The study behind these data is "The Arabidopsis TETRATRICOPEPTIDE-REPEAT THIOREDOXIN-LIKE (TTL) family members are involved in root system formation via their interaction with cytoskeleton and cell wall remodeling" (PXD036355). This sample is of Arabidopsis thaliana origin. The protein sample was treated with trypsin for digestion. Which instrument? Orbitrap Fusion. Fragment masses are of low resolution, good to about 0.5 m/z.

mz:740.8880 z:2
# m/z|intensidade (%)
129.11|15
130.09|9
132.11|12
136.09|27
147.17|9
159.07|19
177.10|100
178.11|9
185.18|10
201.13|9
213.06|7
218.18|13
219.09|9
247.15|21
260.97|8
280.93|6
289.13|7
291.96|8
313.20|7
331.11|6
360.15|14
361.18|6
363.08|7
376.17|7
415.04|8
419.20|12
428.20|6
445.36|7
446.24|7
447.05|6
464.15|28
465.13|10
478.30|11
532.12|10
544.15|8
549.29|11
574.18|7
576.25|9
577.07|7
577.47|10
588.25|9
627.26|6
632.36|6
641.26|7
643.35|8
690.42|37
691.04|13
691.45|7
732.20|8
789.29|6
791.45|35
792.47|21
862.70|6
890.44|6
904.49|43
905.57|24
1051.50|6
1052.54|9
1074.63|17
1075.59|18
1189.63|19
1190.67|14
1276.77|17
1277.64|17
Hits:
1. (+57.02)-FSDGLITPDFLAK	medium, 80%
2. other	very low, 20%
Observed mass: 1479.761 Da
What each peak is: 147.17 [y1], 218.18 [y2], 331.11 [y3], 478.30 [y4], 690.42 [y6], 791.45 [y7], 904.49 [y8], 1074.63 [y10], 1189.63 [y11], 1276.77 [y12], 464.15 [b4], 129.11 [y1-H2O], 201.13 [y2-NH3], 313.20 [y3-H2O], 576.25 [y5-NH3], 177.10 [a1], 549.29 [a5], 732.20 [precursor-H2O^2+], 465.13 [b4 iso1], 792.47 [y7 iso1], 905.57 [y8 iso1], 1190.67 [y11 iso1]